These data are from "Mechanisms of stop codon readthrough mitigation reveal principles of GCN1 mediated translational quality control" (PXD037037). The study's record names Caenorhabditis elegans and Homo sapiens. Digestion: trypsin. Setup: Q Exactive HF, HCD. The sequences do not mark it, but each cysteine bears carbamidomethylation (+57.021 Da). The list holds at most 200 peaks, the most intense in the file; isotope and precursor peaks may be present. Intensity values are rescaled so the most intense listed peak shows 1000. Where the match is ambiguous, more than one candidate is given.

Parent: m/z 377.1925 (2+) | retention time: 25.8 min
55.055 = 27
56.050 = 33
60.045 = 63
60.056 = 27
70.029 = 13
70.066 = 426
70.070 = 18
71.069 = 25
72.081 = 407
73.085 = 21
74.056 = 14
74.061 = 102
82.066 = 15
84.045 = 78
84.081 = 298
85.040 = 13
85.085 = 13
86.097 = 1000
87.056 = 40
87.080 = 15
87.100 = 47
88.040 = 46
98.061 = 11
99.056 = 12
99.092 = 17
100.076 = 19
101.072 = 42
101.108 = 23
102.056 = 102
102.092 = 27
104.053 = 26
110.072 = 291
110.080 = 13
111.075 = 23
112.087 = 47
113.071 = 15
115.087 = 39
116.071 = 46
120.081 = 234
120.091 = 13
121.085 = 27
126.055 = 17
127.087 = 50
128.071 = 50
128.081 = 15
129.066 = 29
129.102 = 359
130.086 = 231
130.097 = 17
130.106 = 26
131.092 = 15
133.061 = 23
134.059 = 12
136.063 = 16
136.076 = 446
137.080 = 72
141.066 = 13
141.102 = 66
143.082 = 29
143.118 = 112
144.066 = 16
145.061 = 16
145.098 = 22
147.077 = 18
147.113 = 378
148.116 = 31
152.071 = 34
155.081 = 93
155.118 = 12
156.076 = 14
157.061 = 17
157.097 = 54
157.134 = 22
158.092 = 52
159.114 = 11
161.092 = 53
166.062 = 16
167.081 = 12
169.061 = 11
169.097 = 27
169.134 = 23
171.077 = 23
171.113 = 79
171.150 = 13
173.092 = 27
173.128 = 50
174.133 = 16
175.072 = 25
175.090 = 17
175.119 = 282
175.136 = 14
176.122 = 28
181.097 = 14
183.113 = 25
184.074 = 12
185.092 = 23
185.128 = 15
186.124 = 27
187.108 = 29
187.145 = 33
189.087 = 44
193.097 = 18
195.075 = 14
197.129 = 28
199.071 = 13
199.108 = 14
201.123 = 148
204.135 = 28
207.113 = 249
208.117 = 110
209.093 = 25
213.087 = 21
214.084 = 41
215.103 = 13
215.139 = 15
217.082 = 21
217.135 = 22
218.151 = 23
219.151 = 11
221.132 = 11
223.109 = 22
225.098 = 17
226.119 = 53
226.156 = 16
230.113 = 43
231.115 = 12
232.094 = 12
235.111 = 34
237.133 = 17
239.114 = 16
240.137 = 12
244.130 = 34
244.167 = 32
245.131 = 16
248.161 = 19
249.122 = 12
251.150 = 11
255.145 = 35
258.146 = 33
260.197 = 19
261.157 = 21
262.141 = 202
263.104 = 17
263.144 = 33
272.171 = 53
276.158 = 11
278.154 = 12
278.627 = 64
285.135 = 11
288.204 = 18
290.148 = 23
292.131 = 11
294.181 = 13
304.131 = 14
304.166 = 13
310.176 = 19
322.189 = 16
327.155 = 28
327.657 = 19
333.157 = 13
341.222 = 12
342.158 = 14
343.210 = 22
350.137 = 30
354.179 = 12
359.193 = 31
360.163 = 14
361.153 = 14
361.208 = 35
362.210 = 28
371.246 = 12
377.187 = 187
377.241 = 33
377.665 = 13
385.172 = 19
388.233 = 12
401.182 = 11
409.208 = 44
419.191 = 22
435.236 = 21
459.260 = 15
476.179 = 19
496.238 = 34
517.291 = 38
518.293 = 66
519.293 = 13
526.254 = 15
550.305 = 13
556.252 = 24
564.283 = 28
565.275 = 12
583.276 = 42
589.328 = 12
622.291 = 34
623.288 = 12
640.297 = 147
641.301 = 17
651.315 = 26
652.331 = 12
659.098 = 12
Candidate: LGSSFDK, probability 99%
Matched intensity: 36%
Species: Caenorhabditis elegans
Measured neutral mass: 752.370 Da
Residues whose order the peaks leave open: none
Interpreted peaks: immonium S 60.045, immonium K-NH3 84.081, immonium K-NH3 iso1 85.085, immonium L/I 86.097, immonium L/I iso1 87.100, immonium D 88.040, immonium K 101.108, immonium F 120.081, immonium F iso1 121.085, y(1)-H2O 129.102, y(1)-NH3 130.086, y(1)-H2O iso1 130.106, a(2) 143.118, y(1) 147.113, y(1) iso1 148.116, b(2) 171.113, internal GSS-H2O 214.084, internal GSS 232.094, b(3)-H2O 240.137, y(2)-H2O 244.130, b(3) 258.146, y(2) 262.141, y(2) iso1 263.144, internal SFD 350.137, y(3) 409.208, y(4) 496.238, y(5) 583.276, y(6)-H2O 622.291, y(6) 640.297, y(6) iso1 641.301